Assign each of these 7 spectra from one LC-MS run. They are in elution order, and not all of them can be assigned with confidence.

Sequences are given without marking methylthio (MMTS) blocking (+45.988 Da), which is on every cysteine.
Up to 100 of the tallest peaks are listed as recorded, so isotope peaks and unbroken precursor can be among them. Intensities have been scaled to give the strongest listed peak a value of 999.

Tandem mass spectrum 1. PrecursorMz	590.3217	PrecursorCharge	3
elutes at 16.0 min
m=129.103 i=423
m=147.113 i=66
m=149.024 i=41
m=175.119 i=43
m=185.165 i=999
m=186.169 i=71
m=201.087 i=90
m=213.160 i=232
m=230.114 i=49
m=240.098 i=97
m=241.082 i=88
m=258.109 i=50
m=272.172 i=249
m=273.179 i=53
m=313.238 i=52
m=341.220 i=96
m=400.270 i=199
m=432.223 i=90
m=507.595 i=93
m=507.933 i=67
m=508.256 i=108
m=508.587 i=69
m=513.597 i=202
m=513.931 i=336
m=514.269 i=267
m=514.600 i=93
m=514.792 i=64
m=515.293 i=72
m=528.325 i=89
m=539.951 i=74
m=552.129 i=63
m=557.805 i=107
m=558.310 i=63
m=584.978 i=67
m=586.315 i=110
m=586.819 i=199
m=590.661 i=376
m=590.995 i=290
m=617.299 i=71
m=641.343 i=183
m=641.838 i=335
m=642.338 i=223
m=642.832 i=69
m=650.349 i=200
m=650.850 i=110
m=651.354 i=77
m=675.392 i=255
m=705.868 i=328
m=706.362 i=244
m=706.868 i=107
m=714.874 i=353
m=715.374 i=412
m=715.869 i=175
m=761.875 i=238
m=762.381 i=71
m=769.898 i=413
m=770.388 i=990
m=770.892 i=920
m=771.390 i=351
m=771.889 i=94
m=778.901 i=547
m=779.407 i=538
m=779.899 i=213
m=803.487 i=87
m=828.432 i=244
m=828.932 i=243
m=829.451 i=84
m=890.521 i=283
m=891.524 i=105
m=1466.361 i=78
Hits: {"LVQEQGSHSKFQKPR": "very strong, 99%"}
Mods: none
Calculated monoisotopic mass: 1767.9380 Da
Precursor error: +3.0 ppm
Intensity explained: 69%
Interpreted peaks:
185.165  a2
770.388  y13-NH3(2+)
770.892  y13-NH3(2+) M+1
778.901  y13(2+)
779.407  y13(2+) M+1
769.898  y13-H2O(2+)
715.374  y12(2+) M+1
714.874  y12(2+)
771.390  y13-NH3(2+) M+2
641.838  y11-NH3(2+)
705.868  y12-H2O(2+)
890.521  y7
675.392  y5
272.172  y2
828.432  y14(2+)
828.932  y14(2+) M+1
213.160  b2
642.338  y11-NH3(2+) M+1
650.349  y11(2+)
400.270  y3
641.343  y11-H2O(2+)
715.869  y12(2+) M+2
650.850  y11(2+) M+1
586.315  y10(2+)
557.805  y9(2+)
891.524  y7 M+1
240.098  internal QE-H2O
341.220  b3
771.889  y13-NH3(2+) M+3
528.325  y4
803.487  y6
651.354  y11(2+) M+2
186.169  a2 M+1
558.310  y9(2+) M+1
258.109  internal QE
230.114  internal QE-CO
175.119  y1

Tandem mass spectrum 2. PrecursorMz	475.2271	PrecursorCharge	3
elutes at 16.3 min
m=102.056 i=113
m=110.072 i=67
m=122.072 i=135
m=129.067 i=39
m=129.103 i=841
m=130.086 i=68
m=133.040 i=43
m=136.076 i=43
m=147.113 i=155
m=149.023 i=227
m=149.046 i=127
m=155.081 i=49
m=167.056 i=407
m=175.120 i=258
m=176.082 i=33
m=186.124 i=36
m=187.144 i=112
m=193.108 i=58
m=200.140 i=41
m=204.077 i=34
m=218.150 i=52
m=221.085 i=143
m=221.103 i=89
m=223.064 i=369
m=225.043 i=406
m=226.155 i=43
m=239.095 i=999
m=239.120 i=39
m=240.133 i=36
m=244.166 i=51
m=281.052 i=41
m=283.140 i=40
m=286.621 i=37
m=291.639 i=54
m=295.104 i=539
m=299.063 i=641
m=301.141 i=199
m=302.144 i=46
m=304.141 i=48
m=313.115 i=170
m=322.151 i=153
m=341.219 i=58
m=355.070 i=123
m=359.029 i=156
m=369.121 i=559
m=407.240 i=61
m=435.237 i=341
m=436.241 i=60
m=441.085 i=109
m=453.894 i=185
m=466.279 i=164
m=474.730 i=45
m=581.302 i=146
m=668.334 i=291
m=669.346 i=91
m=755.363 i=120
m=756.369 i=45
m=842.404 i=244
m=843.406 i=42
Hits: unidentified

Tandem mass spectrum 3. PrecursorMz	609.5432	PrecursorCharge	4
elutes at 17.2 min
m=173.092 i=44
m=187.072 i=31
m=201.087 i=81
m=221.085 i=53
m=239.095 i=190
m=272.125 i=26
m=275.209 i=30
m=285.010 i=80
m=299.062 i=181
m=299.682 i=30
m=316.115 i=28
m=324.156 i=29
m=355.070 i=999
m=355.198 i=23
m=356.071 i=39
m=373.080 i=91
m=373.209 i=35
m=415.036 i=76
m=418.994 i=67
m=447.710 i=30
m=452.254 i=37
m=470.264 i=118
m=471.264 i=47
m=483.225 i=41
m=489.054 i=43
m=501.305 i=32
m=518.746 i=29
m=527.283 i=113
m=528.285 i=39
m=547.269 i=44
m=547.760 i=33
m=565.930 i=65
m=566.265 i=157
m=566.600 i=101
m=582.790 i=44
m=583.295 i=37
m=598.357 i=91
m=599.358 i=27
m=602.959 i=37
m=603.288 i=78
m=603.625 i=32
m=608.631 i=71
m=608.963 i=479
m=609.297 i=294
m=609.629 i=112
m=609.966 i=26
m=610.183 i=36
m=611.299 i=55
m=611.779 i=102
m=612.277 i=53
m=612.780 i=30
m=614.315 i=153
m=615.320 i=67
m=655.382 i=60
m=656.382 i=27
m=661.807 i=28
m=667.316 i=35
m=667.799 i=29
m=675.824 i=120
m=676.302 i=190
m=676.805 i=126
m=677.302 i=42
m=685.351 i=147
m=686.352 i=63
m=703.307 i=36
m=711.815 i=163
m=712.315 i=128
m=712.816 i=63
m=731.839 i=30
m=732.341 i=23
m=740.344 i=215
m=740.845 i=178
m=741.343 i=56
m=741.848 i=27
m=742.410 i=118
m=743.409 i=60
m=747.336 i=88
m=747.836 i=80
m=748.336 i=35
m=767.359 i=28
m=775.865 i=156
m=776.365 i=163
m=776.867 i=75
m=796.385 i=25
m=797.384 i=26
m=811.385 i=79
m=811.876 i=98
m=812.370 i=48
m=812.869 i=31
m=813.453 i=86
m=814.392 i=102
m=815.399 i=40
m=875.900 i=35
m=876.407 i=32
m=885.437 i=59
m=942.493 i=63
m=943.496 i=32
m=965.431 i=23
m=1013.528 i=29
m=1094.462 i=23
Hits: {"KKNQEAGHEAAGEEAAEASGPPEK": "strong, 85%", "KNQEAGHEAAGEEAAEASGPPEKK": "very weak, 5%"}
Mods: none
Calculated monoisotopic mass: 2434.1361 Da
Precursor error: +3.1 ppm
Intensity explained: 31%
Interpreted peaks (top candidate):
740.344  b14(2+)
740.845  b14(2+) M+1
776.365  b15(2+) M+1
775.865  b15(2+)
614.315  y6
685.351  y7
675.824  b13(2+)
470.264  y4
527.283  y5
814.392  y8
811.385  b16(2+)
776.867  b15(2+) M+2
615.320  y6 M+1
686.352  y7 M+1
885.437  y9
741.343  b14(2+) M+2
611.299  b12(2+)
471.264  y4 M+1
547.269  b10(2+)
582.790  b11(2+)
815.399  y8 M+1
528.285  y5 M+1
452.254  y4-H2O
583.295  b11(2+) M+1
373.209  y3
667.316  b13-NH3(2+)
875.900  b17(2+)
876.407  b17(2+) M+1
731.839  b14-NH3(2+)
324.156  internal PPE
767.359  b15-NH3(2+)
316.115  internal GEE
741.848  b14(2+) M+3
272.125  internal EAA
797.384  y8-H2O M+1
796.385  y8-H2O
732.341  b14-NH3(2+) M+1
355.198  y3-H2O

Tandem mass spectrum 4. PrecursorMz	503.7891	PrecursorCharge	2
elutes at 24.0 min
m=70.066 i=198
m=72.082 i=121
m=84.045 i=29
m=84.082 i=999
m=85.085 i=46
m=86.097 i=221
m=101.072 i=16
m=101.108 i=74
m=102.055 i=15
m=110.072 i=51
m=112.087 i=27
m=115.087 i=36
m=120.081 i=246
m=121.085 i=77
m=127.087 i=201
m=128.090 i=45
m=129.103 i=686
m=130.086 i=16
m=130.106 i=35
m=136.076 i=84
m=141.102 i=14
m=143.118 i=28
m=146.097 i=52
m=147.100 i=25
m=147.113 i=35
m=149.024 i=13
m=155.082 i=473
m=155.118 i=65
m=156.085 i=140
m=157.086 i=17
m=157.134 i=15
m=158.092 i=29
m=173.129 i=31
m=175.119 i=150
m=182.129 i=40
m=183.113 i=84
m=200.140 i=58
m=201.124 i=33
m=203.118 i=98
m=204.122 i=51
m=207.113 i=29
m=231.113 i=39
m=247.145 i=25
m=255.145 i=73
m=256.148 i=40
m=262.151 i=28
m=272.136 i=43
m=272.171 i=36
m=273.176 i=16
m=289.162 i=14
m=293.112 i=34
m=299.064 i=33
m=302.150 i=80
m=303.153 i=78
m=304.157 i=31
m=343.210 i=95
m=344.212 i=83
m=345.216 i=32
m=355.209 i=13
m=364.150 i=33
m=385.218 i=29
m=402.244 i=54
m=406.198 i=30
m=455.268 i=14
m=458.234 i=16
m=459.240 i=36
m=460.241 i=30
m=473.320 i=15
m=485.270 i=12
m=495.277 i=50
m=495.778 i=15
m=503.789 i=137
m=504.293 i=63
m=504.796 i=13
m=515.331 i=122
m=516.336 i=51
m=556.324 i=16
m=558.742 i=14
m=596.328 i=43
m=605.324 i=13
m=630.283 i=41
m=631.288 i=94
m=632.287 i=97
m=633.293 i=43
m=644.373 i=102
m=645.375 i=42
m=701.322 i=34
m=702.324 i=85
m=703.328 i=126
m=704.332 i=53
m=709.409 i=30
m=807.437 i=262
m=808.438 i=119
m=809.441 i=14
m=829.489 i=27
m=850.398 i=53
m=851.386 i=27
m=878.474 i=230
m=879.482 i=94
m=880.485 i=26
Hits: {"ESFKIINR": "moderate, 65%", "another sequence or form": "very weak, 35%"}
Interpreted peaks:
84.082  immonium K-NH3
120.081  immonium F
86.097  immonium L/I
175.119  y1
503.789  prec(2+)
515.331  y4
101.108  immonium K
504.293  prec(2+) M+1
402.244  y3
516.336  y4 M+1
495.277  prec-NH3(2+)
85.085  immonium K-NH3 M+1
272.136  y2-NH3
364.150  b3
385.218  y3-NH3
84.045  immonium E-H2O
158.092  y1-NH3
112.087  immonium R-NH3
495.778  prec-NH3(2+) M+1
102.055  a1
289.162  y2
504.796  prec(2+) M+2
605.324  b5

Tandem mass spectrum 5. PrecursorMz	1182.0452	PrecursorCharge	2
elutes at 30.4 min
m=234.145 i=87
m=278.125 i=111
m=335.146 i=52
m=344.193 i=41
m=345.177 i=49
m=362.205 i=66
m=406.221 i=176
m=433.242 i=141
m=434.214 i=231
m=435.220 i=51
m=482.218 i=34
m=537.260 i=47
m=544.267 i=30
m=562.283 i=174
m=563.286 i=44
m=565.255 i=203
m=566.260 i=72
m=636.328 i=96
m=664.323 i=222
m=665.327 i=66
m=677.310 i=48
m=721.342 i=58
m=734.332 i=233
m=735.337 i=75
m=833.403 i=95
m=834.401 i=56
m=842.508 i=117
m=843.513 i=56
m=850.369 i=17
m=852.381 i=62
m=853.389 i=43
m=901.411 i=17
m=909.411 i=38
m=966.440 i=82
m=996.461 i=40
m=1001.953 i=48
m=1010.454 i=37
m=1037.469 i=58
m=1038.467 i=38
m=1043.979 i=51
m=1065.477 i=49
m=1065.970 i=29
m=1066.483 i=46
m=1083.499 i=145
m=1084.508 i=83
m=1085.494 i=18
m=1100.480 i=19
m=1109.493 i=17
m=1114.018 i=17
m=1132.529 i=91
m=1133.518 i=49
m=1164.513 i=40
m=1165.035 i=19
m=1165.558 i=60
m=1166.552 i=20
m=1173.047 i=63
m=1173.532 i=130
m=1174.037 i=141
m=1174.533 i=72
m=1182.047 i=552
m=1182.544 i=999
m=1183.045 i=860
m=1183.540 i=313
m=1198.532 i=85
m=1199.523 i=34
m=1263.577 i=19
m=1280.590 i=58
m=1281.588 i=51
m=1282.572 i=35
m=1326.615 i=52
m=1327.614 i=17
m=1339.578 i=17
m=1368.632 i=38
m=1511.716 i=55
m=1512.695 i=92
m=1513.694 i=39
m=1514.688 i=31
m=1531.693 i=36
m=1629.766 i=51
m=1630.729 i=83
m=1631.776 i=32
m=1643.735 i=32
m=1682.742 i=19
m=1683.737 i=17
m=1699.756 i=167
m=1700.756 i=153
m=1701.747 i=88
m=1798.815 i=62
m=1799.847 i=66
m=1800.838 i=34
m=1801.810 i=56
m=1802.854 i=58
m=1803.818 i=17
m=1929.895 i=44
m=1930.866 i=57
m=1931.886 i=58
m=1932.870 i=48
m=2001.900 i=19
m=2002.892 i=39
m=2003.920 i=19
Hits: no reliable match

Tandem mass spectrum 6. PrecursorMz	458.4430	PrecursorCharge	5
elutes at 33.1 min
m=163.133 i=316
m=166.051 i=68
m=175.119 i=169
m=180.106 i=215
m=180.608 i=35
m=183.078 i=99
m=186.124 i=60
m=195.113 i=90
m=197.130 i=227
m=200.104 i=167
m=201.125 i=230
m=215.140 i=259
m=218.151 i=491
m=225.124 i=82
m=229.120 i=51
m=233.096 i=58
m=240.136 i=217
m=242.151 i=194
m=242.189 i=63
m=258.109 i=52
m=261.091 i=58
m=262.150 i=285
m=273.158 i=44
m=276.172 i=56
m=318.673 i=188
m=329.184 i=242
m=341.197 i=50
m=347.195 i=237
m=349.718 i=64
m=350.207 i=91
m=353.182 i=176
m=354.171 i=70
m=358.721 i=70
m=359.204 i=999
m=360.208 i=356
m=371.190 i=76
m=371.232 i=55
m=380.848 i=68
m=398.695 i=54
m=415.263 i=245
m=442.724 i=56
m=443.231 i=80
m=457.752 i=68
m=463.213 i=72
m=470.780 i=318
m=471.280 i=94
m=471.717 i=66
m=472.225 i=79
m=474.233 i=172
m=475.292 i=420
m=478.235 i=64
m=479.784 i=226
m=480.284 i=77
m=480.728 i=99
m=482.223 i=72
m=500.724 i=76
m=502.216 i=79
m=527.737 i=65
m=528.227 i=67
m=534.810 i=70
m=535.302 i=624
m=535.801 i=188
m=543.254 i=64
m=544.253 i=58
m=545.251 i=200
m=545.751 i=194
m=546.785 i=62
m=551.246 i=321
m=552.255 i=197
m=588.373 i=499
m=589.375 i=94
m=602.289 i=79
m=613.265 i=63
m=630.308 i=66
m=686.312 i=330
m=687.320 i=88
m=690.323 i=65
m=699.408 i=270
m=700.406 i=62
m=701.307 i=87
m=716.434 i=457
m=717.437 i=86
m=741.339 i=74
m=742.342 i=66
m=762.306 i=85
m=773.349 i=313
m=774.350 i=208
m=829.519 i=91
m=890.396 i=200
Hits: no peptide assigned
A peptide near this m/z would explain some peaks: SGKYDLDFKSPDDPSR (4+, m/z 457.47): y1 175.119, y2 262.150, b3 273.158, y3 359.204, y4 474.233, b5 551.246, y6 686.312

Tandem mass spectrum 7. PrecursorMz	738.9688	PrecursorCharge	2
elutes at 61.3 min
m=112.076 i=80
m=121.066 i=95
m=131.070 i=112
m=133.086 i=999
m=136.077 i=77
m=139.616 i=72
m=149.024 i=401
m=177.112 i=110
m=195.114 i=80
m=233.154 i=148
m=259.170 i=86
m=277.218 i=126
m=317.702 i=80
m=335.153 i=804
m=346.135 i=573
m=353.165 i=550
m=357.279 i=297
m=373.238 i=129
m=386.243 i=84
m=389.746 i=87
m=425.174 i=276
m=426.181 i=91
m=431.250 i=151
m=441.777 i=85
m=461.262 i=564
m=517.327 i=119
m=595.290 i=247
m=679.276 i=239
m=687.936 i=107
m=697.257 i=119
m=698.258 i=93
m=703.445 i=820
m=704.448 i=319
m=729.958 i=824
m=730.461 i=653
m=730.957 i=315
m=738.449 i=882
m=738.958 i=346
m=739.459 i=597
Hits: no confident match

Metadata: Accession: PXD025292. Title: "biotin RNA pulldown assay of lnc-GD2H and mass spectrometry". The sample under study is from Mus musculus. The study asks which proteins bind the long non-coding RNA lnc-GD2H in mouse C2C12 myoblasts. Biotinylated lnc-GD2H RNA made by in vitro transcription was incubated with C2C12 protein extract and pulled down with streptavidin beads. A gel band differing from the antisense control was excised for MS identification. Conditions of this sample: strain: C2C12; material: myoblast cell protein extract; treatment: biotinylated lnc-GD2H RNA pulldown; extract: streptavidin RNA pulldown, excised gel band. Digestion was done with trypsin. Measurements were performed with Q Exactive as the instrument.